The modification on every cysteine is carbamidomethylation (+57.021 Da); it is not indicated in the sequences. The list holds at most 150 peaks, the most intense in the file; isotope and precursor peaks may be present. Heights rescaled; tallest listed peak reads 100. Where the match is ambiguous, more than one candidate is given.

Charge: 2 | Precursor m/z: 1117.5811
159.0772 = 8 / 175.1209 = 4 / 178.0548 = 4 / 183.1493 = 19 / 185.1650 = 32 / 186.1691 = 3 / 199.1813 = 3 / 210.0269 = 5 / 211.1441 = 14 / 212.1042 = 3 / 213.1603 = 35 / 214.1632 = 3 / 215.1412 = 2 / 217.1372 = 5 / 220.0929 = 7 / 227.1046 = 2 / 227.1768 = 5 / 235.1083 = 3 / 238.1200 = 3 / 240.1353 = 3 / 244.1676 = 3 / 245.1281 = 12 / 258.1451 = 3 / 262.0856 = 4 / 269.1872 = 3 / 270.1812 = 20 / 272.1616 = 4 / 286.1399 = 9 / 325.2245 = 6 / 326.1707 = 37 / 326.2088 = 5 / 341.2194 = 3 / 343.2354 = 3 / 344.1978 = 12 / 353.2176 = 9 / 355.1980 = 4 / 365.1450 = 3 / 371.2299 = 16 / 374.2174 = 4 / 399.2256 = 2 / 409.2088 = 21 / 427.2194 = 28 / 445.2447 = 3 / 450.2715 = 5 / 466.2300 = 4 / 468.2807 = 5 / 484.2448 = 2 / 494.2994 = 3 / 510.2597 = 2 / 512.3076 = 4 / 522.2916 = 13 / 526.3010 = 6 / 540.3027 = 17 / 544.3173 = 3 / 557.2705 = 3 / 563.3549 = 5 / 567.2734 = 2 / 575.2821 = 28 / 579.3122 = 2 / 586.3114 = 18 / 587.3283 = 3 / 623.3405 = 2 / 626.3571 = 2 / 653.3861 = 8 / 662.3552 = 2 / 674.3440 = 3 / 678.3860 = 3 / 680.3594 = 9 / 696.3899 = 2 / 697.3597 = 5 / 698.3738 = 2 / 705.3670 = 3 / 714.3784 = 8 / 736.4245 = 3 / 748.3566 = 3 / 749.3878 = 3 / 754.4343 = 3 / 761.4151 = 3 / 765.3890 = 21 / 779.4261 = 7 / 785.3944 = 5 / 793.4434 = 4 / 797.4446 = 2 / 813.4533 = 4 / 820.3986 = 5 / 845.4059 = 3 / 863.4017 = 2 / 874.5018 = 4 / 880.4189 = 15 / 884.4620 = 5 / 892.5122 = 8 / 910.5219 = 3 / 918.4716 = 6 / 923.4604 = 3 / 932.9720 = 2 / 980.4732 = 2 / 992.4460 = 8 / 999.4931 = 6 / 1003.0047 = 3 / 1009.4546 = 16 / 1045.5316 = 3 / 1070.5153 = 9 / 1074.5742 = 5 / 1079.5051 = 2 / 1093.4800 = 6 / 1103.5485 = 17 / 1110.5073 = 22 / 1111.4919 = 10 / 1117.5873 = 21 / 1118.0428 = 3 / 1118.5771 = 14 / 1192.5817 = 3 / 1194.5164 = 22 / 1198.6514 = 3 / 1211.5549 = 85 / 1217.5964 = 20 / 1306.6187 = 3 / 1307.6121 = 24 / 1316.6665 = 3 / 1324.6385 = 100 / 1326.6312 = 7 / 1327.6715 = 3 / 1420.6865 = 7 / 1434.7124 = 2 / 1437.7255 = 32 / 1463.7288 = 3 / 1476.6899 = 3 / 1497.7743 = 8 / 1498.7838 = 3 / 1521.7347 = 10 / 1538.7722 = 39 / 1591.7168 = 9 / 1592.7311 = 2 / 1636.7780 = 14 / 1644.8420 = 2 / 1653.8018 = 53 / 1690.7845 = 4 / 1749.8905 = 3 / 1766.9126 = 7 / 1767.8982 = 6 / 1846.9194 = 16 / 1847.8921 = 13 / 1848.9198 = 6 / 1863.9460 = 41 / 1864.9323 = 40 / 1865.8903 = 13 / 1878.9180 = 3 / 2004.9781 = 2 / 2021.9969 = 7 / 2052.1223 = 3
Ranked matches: {"VLGTPIDTIITTEDRELFSN": "99%"}
Mass error: -0.1 ppm; Intensity explained: 60%; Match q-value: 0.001; Source protein: Multifunctional protein URA2 (URA2, P07259); Location: 544-563; Precursor neutral mass: 2233.148 Da; Cleavage: one end was not made by the enzyme
Fragment assignments: 159.0772 GT internal, 183.1493 PI-CO internal, 185.1650 a2, 186.1691 a2 isotope, 199.1813 II-CO internal, 211.1441 PI internal, 213.1603 b2, 214.1632 b2 isotope, 215.1412 TI internal, 220.0929 y2, 227.1768 II internal, 235.1083 FS internal, 270.1812 b3, 272.1616 LGT internal, 326.1707 PID internal, 343.2354 a4, 353.2176 b4-H2O, 371.2299 b4, 427.2194 TPID internal, 450.2715 b5-H2O, 468.2807 b5, 540.3027 PIDTI internal, 563.3549 b6-H2O, 653.3861 PIDTII internal, 678.3860 b7-H2O, 696.3899 b7, 748.3566 y6-NH3, 765.3890 y6, 779.4261 b8-H2O, 797.4446 b8, 880.4189 y7, 892.5122 b9-H2O, 910.5219 b9, 923.4604 y16-H2O 2+, 1009.4546 y8, 1093.4800 y9-NH3, 1110.5073 y9, 1117.5873 parent 2+, 1211.5549 y10, 1306.6187 y11-H2O, 1307.6121 y11-NH3, 1324.6385 y11, 1420.6865 y12-NH3, 1437.7255 y12, 1521.7347 y13-NH3, 1538.7722 y13, 1636.7780 y14-NH3, 1653.8018 y14, 1846.9194 y16-NH3, 1863.9460 y16, 2004.9781 y18-NH3, 2021.9969 y18

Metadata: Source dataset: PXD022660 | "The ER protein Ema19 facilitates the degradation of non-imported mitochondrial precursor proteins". Organisms in this study: Chlamydomonas reinhardtii and Saccharomyces cerevisiae. Protease: trypsin. Tandem mass spectra were obtained on Q Exactive HF. The software merged each recognised isotope cluster into one peak at charge 1.